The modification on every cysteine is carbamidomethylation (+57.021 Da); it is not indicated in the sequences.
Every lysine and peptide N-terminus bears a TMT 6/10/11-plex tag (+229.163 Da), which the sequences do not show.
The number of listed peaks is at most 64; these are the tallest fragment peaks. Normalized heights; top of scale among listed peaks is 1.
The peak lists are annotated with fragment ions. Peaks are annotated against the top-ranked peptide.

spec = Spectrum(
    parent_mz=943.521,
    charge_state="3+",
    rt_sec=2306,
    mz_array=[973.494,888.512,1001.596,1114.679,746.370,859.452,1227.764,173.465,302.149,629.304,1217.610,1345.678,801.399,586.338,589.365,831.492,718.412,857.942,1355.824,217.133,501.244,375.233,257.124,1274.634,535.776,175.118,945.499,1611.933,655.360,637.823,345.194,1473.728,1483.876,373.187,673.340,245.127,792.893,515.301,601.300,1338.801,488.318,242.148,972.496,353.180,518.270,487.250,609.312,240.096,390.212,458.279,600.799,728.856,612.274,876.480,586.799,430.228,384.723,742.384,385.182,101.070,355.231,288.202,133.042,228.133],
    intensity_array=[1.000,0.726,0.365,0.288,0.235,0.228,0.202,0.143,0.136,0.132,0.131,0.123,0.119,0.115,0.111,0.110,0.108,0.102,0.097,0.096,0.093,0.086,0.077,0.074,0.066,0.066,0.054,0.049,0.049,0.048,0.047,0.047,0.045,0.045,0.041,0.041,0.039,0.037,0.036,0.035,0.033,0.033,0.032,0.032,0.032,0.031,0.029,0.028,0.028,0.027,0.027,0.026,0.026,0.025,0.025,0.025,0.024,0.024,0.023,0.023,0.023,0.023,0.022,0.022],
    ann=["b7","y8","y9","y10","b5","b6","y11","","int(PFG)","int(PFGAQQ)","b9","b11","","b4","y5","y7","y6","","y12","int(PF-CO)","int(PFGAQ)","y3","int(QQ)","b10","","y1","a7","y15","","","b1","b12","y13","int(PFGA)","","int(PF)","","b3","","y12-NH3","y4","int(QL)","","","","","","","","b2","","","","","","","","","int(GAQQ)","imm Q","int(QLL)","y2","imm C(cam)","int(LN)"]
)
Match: DLGACLNPFGAQQLLLGLETLSLR
Estimated confidence: firm
Could also be: none
Mods: only the fixed ones
Share of listed intensity explained: 83%
Bond coverage: 22 of 23
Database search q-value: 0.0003
Source protein: O-acetylhomoserine aminocarboxypropyltransferase (CTHT_0008580, G0S034)
Observed mass: 2827.541 Da
Stretches of unproven order: P8-F9

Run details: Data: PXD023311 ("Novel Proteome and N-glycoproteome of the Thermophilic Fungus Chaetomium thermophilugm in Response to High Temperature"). The sample comes from Thermochaetoides thermophila. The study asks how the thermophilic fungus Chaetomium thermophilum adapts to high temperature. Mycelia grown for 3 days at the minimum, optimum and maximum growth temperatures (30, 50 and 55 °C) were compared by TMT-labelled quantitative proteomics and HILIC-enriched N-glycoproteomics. Sample conditions: strain: CGMCC 3.17990; material: mycelium; medium: CCM medium; time: 3 days growth; temperature: 30, 50 and 55 °C mixed in one TMT set; fraction: 7. Digest: trypsin. Peptides were fragmented with HCD and the spectra were recorded on Q Exactive Plus.